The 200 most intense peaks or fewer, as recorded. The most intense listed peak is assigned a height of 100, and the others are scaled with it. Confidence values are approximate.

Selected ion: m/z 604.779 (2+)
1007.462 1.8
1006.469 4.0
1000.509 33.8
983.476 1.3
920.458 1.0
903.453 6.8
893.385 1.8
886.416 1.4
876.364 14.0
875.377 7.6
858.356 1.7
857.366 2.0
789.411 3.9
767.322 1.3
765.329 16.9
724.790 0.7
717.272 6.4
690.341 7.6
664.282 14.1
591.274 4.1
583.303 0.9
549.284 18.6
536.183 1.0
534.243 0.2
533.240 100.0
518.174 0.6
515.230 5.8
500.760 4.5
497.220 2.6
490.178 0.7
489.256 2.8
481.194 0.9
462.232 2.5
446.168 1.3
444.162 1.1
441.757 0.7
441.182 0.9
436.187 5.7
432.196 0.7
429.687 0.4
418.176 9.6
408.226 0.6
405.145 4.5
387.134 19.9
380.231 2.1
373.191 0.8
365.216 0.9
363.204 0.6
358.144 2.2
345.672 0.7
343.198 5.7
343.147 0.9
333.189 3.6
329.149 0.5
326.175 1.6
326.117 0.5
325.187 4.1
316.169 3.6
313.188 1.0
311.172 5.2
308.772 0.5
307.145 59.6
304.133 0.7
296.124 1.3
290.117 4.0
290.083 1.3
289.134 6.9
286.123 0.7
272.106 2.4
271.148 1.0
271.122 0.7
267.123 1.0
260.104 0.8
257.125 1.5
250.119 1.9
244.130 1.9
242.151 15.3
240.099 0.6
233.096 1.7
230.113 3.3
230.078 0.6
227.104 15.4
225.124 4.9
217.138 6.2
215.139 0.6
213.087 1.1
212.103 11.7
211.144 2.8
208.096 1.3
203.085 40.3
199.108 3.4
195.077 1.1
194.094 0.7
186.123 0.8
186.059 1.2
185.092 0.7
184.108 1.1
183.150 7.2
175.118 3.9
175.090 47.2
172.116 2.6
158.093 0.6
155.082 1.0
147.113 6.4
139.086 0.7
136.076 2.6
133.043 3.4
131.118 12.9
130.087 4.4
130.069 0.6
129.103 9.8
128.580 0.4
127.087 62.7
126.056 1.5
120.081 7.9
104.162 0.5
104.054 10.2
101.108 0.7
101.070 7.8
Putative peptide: AMLQTMPEC[Carbamidomethyl]K, firm, 99%
Elemental formula: C49H85N13O16S3
Calculated monoisotopic mass: 1207.5399 Da
Backbone bonds with an ion: 8 of 9
Labelled peaks: 147.113 -> y1, 307.145 -> y2, 436.187 -> y3, 533.240 -> y4, 664.282 -> y5, 765.329 -> y6, 893.385 -> y7, 1006.469 -> y8, 203.085 -> b2, 316.169 -> b3, 129.103 -> y1-H2O, 130.087 -> y1-NH3, 289.134 -> y2-H2O, 290.117 -> y2-NH3, 418.176 -> y3-H2O, 515.230 -> y4-H2O, 875.377 -> y7-H2O, 876.364 -> y7-NH3, 175.090 -> a2, 199.108 -> int. PE-CO, 212.103 -> int. QT-H2O, 227.104 -> int. PE, 230.113 -> int. QT, 233.096 -> int. TM, 242.151 -> int. LQ, 290.083 -> int. EC[Carbamidomethyl], 325.187 -> int. LQT-H2O, 343.198 -> int. LQT, 358.144 -> int. MPE, 373.191 -> int. MLQ, 387.134 -> int. PEC[Carbamidomethyl], 518.174 -> int. MPEC[Carbamidomethyl], 101.070 -> immonium Q, 101.108 -> immonium K, 104.054 -> immonium M, 133.043 -> immonium C(cam), 534.243 -> y4 M+1

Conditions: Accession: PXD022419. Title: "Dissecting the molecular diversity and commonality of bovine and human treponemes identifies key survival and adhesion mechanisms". The sample: material: cell pellet. Enzymatic digestion was performed using trypsin. For these measurements the instrument was Q Exactive.